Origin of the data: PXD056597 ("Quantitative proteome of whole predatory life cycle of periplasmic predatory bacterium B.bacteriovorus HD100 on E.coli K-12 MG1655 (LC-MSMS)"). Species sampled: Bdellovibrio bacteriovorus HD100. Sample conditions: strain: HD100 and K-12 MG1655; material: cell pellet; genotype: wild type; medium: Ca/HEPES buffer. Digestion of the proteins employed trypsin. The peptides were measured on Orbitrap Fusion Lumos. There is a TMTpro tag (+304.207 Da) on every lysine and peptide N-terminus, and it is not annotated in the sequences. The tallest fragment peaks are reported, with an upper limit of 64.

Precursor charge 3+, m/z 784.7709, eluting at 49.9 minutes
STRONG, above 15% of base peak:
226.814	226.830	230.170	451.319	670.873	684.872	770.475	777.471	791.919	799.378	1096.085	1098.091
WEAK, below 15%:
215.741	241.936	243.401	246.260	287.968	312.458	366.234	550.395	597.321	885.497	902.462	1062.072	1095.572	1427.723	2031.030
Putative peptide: YESDKHVDYGVK - firm, 99%
Mods: only the fixed ones; Chemical formula: C88[13C]21H169N19[15N]6O31; Share of listed intensity explained: 29%; Cleavages seen: 6 of 11; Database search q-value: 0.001; Protein match: Uncharacterized conserved (Bd1075, Q6MNZ7); Position in protein: 277-288; Species: Bdellovibrio bacteriovorus; Observed mass: 2351.291 Da
Peak assignments: 451.319 is y1, 597.321 is b2, 684.872 is b6(2+), 770.475 is y4, 777.471 is y8(2+), 791.919 is b8(2+), 799.378 is b4, 885.497 is y5